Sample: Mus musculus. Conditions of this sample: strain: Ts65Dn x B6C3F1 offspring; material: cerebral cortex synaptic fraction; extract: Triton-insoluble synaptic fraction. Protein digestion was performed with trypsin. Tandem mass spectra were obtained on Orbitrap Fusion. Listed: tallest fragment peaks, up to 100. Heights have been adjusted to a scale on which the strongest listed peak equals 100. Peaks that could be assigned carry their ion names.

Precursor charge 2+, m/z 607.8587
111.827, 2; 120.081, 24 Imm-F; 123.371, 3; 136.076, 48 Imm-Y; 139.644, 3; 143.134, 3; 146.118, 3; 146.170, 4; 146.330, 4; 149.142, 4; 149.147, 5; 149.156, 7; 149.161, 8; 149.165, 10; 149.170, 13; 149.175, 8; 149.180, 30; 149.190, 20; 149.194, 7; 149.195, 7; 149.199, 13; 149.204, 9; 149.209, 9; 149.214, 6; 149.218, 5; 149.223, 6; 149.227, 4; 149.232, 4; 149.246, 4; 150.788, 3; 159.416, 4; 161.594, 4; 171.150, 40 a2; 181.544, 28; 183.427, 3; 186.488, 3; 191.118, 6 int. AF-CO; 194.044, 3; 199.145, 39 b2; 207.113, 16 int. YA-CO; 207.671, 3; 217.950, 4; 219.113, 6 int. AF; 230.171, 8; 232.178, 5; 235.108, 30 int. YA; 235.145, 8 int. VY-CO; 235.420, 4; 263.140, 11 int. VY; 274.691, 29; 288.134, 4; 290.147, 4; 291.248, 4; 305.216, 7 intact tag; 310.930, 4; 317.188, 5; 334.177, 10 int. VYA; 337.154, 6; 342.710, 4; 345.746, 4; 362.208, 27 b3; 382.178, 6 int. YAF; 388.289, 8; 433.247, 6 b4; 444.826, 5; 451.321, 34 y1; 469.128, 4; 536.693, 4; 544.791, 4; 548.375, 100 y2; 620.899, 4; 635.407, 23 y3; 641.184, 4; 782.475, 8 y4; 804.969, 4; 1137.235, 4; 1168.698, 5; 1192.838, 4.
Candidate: VVYAFSPK[TMTpro] (almost certain)
Modifications: a TMTpro tag on K8; Theoretical neutral mass: 1213.7032 Da; Cleavages seen: 6 of 7; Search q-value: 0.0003; Protein: Rho GTPase-activating protein 32 (Arhgap32, Q811P8); Location: 887-894; Organism: Mus musculus; Observed mass: 1213.703 Da; Order not fixed by the main ion series: none